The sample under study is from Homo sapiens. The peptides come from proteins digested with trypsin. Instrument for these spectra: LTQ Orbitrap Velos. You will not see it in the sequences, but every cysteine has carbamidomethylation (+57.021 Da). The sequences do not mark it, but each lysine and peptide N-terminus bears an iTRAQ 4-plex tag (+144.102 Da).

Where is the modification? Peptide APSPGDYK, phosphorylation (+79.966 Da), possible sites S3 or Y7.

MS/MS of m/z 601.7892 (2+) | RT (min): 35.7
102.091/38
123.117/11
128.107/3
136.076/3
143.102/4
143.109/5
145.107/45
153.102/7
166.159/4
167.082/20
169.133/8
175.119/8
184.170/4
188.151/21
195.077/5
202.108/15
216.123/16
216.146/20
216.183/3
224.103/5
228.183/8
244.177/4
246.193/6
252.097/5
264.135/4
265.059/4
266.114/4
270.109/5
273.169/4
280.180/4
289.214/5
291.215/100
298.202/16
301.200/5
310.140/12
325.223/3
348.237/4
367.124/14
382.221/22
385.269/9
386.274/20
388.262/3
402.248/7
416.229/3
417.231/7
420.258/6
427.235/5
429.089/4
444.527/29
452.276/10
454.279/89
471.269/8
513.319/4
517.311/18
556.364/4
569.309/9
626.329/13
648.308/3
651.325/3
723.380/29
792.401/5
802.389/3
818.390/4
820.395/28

On the basis of y(2) at 454.279, y(4) at 626.329 and y(5) at 723.380, the site that fits is S3, not Y7. APS(ph)PGDYK, modified at S3.

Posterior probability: 0.99
Annotated peaks:
- 136.076: imm Y
- 188.151: a(1)
- 216.146: b(1)
- 270.109: PGD internal
- 291.215: y(1)
- 382.221: b(3)-H3PO4
- 454.279: y(2)
- 569.309: y(3)
- 626.329: y(4)
- 651.325: b(6)-H3PO4
- 723.380: y(5)
- 792.401: y(6)-H3PO4